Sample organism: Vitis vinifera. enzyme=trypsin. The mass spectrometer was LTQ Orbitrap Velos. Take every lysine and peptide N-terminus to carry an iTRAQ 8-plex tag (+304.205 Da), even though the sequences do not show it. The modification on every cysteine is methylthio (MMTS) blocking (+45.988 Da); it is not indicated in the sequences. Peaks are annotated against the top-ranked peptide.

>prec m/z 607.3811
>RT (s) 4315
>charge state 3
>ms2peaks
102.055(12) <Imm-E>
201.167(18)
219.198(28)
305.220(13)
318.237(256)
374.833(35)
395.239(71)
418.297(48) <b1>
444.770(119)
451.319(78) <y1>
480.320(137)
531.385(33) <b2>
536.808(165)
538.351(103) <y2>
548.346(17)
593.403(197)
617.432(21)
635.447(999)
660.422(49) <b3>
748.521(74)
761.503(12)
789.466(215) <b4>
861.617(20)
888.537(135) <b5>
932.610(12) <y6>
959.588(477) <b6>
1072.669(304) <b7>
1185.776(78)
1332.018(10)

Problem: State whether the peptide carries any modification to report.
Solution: No.

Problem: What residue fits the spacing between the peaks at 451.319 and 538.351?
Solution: The gap equals 87.032 and corresponds to serine (S), which has a residue mass of 87.032.

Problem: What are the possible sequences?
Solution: ILEEVAIIPSK (0.99)

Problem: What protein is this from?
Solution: 40S ribosomal protein S17-4 (VitviT2T_019848, A0ABY9D3T7), residues 85 to 95; it is shared, with other genes numbering 2.